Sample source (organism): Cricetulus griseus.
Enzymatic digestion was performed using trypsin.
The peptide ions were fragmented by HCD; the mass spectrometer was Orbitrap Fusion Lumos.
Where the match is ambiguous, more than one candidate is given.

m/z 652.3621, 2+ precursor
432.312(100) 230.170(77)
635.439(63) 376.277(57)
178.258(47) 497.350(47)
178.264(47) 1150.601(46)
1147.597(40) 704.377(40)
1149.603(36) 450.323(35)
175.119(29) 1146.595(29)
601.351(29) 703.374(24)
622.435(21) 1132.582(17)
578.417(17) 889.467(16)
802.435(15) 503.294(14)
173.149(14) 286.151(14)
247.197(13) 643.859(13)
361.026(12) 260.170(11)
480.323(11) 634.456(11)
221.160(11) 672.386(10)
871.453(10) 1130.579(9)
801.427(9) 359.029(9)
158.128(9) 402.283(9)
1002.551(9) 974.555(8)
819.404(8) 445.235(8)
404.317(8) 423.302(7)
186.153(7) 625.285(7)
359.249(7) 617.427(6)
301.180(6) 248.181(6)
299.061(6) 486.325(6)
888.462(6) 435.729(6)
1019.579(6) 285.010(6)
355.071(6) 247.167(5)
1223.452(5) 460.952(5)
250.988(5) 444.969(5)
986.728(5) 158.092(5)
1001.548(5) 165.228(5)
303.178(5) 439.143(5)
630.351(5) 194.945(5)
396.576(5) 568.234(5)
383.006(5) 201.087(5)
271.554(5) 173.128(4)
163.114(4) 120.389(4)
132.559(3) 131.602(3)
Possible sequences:
  K[TMT6plex]QDAESLQR, 0.85
PTMs: a TMT 6/10/11-plex tag on K1
Elemental formula: C51[13C]4H95N16[15N]O19
Theoretical neutral mass: 1302.7095 Da
Matched intensity: 19%
Cleavages seen: 7 of 8
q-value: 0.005
Order not fixed by the main ion series: K1-Q2
Ions assigned: 158.092 (y1-NH3+); 175.119 (y1+); 230.170 (tag ion); 286.151 (y2-NH3+); 303.178 (y2+); 435.729 (b6-H2O++); 486.325 (b2+); 503.294 (y4+); 601.351 (b3+); 672.386 (b4+); 703.374 (y6+); 801.427 (b5+); 888.462 (b6+); 1001.548 (b7+)